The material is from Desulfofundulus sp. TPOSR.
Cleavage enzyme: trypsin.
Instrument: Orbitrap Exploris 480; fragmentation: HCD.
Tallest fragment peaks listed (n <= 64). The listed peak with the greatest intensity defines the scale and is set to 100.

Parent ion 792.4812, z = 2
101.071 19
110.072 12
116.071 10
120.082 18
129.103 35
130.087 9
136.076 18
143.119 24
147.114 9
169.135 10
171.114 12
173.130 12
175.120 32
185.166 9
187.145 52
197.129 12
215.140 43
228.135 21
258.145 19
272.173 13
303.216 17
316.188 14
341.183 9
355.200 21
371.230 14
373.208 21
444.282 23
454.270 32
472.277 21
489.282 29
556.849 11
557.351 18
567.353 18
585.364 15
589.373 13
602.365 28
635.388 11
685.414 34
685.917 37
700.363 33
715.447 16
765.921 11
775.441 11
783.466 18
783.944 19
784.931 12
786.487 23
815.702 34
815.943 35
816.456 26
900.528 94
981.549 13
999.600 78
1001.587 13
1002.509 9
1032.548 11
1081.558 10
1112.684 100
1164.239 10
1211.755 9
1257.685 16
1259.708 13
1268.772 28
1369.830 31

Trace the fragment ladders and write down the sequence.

Precursor at m/z 792.4812 and 2+, hence neutral mass 1582.948 Da.

y ladder as read from the C-terminus, with water plus a proton (19.018) as the base:
y1 175.120: +156.102 = R
y2 303.216: +128.096 = K
y 489.282: +186.066 = perhaps W, or A + D, or E + G (order unknown)
y 602.365: +113.083 = L/I
y 715.447: +113.082 = L/I
y 786.487: +71.040 = A
y 900.528: +114.041 = N
y 999.600: +99.072 = V
y 1112.684: +113.084 = L/I
y 1211.755: +99.071 = V
y 1268.772: +57.017 = G
y 1369.830: +101.058 = T
Delta (MH+ - last y): 214.13 = perhaps L/I + T (order unknown)

b series | from N-terminus | start H+ (1.007):
b2 215.140: +214.133 = perhaps L/I + T (order unknown)
b3 316.188: +101.048 = T
b4 373.208: +57.020 = G
b5 472.277: +99.069 = V
b6 585.364: +113.087 = L/I

What the steps support is [gap 214.133]TGVLVNALL[gap 186.066]KR; they leave the rest open. Any L could be I.

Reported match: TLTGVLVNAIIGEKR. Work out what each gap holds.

TL accounts for the 214.133 gap (calc. 214.132).
GE accounts for the 186.066 gap (calc. 186.064).
Its calculated mass is 1582.941 Da, and the precursor gives 1582.948.

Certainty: 0.99
Annotation: internal IG-28 = 143.119 | internal IG = 171.114 | y1 = 175.120 | a2 = 187.145 | b2-18 = 197.129 | b2 = 215.140 | internal EK = 258.145 | y2 = 303.216 | b3 = 316.188 | b4-18 = 355.200 | internal LTGV = 371.230 | b4 = 373.208 | a5 = 444.282 | b5-18 = 454.270 | b5 = 472.277 | y4 = 489.282 | y10^2+ = 556.849 | b6-18 = 567.353 | b6 = 585.364 | y5 = 602.365 | y13^2+ = 685.414 | y13^2+ 13C = 685.917 | y6 = 715.447 | y7 = 786.487 | y8 = 900.528 | y9 = 999.600 | y10 = 1112.684 | y11 = 1211.755 | y12 = 1268.772 | y13 = 1369.830